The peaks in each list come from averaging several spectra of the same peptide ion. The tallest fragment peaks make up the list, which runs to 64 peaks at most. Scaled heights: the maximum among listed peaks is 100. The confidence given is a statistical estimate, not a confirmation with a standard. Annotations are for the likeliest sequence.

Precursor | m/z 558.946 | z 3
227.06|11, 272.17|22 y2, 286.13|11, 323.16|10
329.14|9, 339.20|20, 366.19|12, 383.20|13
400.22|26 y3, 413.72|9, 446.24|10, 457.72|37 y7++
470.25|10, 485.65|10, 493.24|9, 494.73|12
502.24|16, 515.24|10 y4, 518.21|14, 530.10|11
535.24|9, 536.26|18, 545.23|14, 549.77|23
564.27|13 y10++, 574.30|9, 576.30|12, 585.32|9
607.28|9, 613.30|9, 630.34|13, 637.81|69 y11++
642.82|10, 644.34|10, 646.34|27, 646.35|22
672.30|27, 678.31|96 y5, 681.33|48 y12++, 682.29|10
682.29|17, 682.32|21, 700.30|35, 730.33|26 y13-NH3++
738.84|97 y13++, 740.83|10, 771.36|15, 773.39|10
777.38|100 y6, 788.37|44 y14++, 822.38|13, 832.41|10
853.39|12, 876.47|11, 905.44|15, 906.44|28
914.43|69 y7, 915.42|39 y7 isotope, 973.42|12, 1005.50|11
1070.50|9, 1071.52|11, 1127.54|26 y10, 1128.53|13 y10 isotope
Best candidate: VVDSFGGVHVYDQPR
Est. probability: 0.99
Lower-ranked matches: none
Modified residues: none; Bonds covered: 11 of 14

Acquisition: Sample source (organism): Zea mays. Frag. method: CID.